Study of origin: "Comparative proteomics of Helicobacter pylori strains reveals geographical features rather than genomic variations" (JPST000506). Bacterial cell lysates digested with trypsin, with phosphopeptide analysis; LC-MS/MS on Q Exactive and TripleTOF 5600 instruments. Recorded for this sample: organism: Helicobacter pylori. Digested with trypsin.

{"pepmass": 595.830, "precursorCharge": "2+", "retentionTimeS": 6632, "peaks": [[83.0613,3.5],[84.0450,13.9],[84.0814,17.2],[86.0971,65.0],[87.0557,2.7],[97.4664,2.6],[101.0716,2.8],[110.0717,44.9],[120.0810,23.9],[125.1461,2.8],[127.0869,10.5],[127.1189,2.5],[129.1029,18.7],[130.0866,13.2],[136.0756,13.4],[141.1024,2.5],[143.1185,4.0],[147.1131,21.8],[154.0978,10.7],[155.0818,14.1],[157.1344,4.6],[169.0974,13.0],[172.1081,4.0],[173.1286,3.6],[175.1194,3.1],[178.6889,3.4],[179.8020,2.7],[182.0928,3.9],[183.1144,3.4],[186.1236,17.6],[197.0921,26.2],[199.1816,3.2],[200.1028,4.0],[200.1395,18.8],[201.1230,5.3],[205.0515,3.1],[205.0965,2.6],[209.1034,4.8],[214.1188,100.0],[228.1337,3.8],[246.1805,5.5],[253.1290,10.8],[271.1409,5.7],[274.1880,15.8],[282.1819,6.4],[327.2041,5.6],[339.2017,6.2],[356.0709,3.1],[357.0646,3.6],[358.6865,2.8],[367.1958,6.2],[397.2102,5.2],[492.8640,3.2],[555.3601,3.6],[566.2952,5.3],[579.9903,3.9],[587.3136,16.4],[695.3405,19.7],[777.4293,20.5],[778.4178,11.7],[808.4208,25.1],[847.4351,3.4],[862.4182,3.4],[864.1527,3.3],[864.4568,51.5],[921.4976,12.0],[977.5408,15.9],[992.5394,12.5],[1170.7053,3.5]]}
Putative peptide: VNISGNFNVVK (99%)
Chemical formula: C53H87N15O16
Bond coverage: 5 of 10
Protein's organism: Helicobacter pylori
Identified fragments: 214.1188 = b(2) | 86.0971 = imm L/I | 864.4568 = y(8) | 197.0921 = b(2)-NH3 | 120.0810 = imm F | 147.1131 = y(1) | 777.4293 = y(7) | 200.1395 = internal-NI-CO | 129.1029 = y(1)-H2O | 186.1236 = a(2) | 84.0814 = imm K-NH3 | 587.3136 = p-NH3 2+ | 977.5408 = y(9) | 130.0866 = y(1)-NH3 | 327.2041 = b(3) | 246.1805 = y(2) | 201.1230 = internal-IS | 397.2102 = b(4)-NH3 | 228.1337 = internal-NI | 173.1286 = internal-IS-CO | 183.1144 = internal-IS-H2O | 847.4351 = y(8)-NH3 | 87.0557 = imm N
Likely co-fragmented peptide: QAALIEYEVR (2+, m/z 596.32): 175.1194 = y(1) | 200.1028 = b(2) | 271.1409 = b(3) | 274.1880 = y(2) | 566.2952 = y(4) | 695.3405 = y(5) | 808.4208 = y(6) | 992.5394 = y(8)